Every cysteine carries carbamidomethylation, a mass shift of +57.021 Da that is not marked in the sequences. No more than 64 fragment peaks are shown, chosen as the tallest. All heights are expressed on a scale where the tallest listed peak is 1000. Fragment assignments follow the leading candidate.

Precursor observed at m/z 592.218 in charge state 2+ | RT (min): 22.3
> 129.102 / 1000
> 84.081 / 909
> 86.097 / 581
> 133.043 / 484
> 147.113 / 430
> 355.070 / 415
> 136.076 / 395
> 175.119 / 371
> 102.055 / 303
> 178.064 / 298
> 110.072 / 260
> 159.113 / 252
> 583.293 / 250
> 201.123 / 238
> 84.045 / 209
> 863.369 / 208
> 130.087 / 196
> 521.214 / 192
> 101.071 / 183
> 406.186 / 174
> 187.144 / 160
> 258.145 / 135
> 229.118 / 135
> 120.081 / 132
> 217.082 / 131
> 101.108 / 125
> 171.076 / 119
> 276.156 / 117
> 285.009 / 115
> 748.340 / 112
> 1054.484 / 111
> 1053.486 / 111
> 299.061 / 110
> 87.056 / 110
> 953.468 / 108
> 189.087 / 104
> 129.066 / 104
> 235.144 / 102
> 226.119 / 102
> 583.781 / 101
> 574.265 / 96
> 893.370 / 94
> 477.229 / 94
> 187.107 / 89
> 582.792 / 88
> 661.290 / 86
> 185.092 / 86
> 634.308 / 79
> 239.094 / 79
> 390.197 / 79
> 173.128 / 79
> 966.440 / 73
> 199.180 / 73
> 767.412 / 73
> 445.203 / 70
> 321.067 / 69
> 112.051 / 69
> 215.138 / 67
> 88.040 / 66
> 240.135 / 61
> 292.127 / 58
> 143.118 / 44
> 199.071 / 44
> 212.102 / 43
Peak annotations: 175.119 y1; 406.186 y3; 521.214 y4; 748.340 y6; 863.369 y7; 321.067 b2; 133.043 a1; 86.097 Imm-L/I; 87.056 Imm-N; 88.040 Imm-D
Match: CCDNLDACR (confidence 85%)
Formula: C42H70N16O18S3 | Calculated mass: 1182.4216 Da | Intensity explained: 21% | Bonds covered: 5 of 8 | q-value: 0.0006 | Protein's organism: Giardia intestinalis | Specificity: one end was not made by the enzyme

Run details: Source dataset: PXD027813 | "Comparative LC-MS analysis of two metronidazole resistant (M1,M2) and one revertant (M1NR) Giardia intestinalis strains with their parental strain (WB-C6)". The biological source of the sample is Giardia lamblia ATCC 50803. Trophozoites grown to 80% confluence in TYI-S-33, PBS-washed pellets lysed in octyl glucopyranoside/6 M urea, reduced, alkylated, on-filter trypsin digest; label-free 150 min C18 reversed-phase gradient on Q Exactive Plus Orbitrap. Digestion enzyme: trypsin. Recorded with HCD fragmentation (instrument: Q Exactive Plus).